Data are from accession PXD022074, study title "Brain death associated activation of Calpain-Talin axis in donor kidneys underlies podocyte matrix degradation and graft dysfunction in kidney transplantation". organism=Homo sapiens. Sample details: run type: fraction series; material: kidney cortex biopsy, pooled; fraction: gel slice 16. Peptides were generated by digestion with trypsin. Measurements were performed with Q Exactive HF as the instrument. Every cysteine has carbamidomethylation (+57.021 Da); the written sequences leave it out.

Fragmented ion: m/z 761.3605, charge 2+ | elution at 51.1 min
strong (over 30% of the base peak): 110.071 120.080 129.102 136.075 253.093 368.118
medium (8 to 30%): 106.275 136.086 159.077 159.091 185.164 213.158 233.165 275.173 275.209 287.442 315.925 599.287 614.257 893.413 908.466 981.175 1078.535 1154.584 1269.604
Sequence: HDDVFFPPSASFR (0.90)
Elemental formula: C71H96N18O20; Monoisotopic mass: 1520.7048 Da; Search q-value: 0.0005; Protein's organism: Homo sapiens; Neutral mass: 1520.706 Da
Fragment ions: 908.47: y8; 1154.58: y10; 1269.60: y11; 253.09: b2; 368.12: b3; 614.26: b5; 159.08: internal SA; 110.07: H immonium; 120.08: F immonium